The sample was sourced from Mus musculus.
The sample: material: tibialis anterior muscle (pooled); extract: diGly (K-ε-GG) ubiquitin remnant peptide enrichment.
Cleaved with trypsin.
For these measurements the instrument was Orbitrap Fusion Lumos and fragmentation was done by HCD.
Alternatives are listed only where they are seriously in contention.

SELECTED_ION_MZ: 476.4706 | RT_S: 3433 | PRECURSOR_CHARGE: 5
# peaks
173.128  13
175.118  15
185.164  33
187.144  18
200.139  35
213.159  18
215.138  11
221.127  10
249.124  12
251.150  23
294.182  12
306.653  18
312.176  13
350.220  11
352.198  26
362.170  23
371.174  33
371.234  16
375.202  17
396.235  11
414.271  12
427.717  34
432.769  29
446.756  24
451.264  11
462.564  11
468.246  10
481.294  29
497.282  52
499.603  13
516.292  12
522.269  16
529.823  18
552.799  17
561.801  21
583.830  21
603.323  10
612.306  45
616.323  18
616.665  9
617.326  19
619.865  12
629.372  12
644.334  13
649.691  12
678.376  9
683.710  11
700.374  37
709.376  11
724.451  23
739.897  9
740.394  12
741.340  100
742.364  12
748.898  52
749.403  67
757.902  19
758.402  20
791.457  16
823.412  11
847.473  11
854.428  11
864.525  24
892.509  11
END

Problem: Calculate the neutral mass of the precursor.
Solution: The m/z less the proton mass (1.00728), all multiplied by 5, is 2377.317 Da.

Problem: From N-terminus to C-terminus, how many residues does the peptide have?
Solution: It contains 21 residues.

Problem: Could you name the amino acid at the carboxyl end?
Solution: Lysine (K).

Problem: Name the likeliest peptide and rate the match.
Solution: AKLTVTLHPPPTETTLRPMFK
Probability: 99%
Runners-up: none close

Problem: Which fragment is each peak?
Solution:
- LT-CO internal, 187.144
- b2, 200.139
- LT internal, 215.138
- LH internal, 251.150
- y2, 294.182
- TLH internal, 352.198
- y6++, 396.235
- b4, 414.271
- b8++, 432.769
- y7++, 446.756
- VTLH internal, 451.264
- b9++, 481.294
- y8++, 497.282
- y4, 522.269
- b10++, 529.823
- y9-H2O++, 552.799
- y9++, 561.801
- y10-H2O++, 603.323
- b12-H2O++, 619.865
- y5, 678.376
- y12-H2O++, 700.374
- y12++, 709.376
- y13-H2O++, 748.898
- y13-NH3++, 749.403
- y13++, 757.902
- y13++ isotope, 758.402
- y6, 791.457
- b8, 864.525
- y7, 892.509

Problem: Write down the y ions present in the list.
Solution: y2, y4, y5, y6, y7, y8, y9, y12 and y13.

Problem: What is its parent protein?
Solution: Titin (Ttn, A2ASS6), residues 33566 to 33586.

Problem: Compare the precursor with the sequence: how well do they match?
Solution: With a calculated m/z of 476.4711, the error comes to -1.1 ppm.